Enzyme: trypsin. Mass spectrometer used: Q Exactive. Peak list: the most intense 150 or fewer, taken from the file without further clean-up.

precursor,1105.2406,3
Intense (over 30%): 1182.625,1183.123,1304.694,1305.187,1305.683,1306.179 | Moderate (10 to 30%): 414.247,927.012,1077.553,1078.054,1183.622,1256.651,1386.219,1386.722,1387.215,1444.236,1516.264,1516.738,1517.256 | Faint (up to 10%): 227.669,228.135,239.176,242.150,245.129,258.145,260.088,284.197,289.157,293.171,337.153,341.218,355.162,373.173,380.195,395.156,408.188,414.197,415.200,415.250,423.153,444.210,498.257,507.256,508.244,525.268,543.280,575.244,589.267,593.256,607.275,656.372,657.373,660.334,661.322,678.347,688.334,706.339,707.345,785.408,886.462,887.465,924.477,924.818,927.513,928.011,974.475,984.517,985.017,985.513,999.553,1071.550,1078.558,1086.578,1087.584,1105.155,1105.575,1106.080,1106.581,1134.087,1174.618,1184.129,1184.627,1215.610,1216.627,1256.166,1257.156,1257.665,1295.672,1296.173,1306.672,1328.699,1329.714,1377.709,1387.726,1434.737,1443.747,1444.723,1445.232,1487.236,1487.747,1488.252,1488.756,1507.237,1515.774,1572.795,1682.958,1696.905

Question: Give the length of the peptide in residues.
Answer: Peptide length = 31 residues.

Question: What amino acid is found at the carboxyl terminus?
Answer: Arginine (R)

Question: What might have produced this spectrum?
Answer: VALGSDYPFPLGEDRPGTLIESLTELEPAAR - 99%

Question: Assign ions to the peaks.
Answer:
242.150: internal-ALG
245.129: internal-PF
258.145: internal-LGS
260.088: internal-GSD
284.197: b3
341.218: b4
373.173: internal-LGSD
408.188: internal-YPF
414.247: y4
415.250: y4 M+1
423.153: internal-GSDY
525.268: b6-H2O
543.280: b6
656.372: y6
657.373: y6 M+1
678.347: a7
688.334: b7-H2O
706.339: b7
707.345: b7 M+1
785.408: y7
886.462: y8
887.465: y8 M+1
927.012: y17²⁺
927.513: y17²⁺ M+1
928.011: y17²⁺ M+2
984.517: y18²⁺
985.017: y18²⁺ M+1
985.513: y18²⁺ M+2
999.553: y9
1077.553: y20²⁺
1078.054: y20²⁺ M+1
1078.558: y20²⁺ M+2
1086.578: y10
1087.584: y10 M+1
1134.087: y21²⁺
1182.625: y22²⁺
1183.123: y22²⁺ M+1
1183.622: y22²⁺ M+2
1184.129: y22²⁺ M+3
1215.610: y11
1256.166: y23²⁺
1256.651: b24-NH3²⁺
1257.156: b24-NH3²⁺ M+1
1257.665: b24-NH3²⁺ M+2
1295.672: y24-H2O²⁺
1296.173: y24-H2O²⁺ M+1
1304.694: y24²⁺
1305.187: y24²⁺ M+1
1305.683: y24²⁺ M+2
1306.179: y24²⁺ M+3
1328.699: y12
1329.714: y12 M+1
1377.709: b26-NH3²⁺
1386.219: b26²⁺
1386.722: b26²⁺ M+1
1387.215: b26²⁺ M+2
1387.726: b26²⁺ M+3
1434.737: y26-H2O²⁺
1443.747: y26²⁺
1487.236: y27²⁺
1487.747: y27²⁺ M+1
1488.252: y27²⁺ M+2
1488.756: y27²⁺ M+3
1507.237: y28-NH3²⁺
1515.774: y28²⁺
1516.264: y28²⁺ M+1
1696.905: y16

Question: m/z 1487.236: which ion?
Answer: The m/z 1487.236 peak is y27²⁺, meaning the last 27 residues (SDYPFPLGEDRPGTLIESLTELEPAAR), charge 2+.

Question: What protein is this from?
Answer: 2-amino-3-carboxymuconate-6-semialdehyde decarboxylase (MXAN_0918, Q1DDU4), residues 287 to 317.